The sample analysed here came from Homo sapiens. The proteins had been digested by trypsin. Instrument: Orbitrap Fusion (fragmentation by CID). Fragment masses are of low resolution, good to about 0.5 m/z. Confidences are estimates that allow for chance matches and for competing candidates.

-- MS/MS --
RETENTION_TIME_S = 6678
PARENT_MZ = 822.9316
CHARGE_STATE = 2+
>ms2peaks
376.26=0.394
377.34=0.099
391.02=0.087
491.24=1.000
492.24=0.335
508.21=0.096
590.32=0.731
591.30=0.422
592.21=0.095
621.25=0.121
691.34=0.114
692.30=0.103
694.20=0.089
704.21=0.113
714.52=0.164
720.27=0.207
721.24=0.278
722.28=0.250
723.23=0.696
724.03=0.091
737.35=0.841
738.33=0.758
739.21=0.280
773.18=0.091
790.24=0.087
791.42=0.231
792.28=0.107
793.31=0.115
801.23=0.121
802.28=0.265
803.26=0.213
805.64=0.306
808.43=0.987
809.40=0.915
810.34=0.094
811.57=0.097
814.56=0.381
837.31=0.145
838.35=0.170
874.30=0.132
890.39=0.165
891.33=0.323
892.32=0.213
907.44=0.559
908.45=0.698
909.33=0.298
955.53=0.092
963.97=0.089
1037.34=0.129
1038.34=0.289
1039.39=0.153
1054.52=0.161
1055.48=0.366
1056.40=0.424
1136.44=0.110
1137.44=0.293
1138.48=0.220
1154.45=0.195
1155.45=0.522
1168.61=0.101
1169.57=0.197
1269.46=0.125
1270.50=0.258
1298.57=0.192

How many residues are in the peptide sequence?
Number of residues: 12.

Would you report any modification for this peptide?
Yes, specifically oxidation on M3 and a TMT 6/10/11-plex tag on K12.

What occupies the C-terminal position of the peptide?
It is lysine (K).

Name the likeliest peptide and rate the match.
1. TVM(+15.99)ENFVAFVDK(+229.16), probability 99%

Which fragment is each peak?
376.26 = y1, 377.34 = y1 iso1, 491.24 = y2, 492.24 = y2 iso1, 590.32 = y3, 720.27 = b6-H2O, 721.24 = b6-NH3, 723.23 = y10^2+, 737.35 = y4, 791.42 = y5-NH3, 792.28 = y5-NH3 iso1, 808.43 = y5, 837.31 = b7, 890.39 = b8-H2O, 891.33 = b8-NH3, 892.32 = b8-NH3 iso1, 907.44 = y6, 908.45 = b8, 909.33 = b8 iso1, 1038.34 = b9-NH3, 1039.39 = b9-NH3 iso1, 1054.52 = y7, 1055.48 = b9, 1136.44 = b10-H2O, 1137.44 = b10-NH3, 1138.48 = b10-NH3 iso1, 1154.45 = b10, 1168.61 = y8, 1269.46 = b11

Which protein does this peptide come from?
Albumin (ALB, P02769, Bos taurus), residues 569 to 580.

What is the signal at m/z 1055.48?
m/z 1055.48 is labelled b9, which refers to the first 9 residues (TVMENFVAF), charge 1+.

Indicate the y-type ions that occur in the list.
y1, y2, y3, y4, y5, y6, y7, y8 and y10.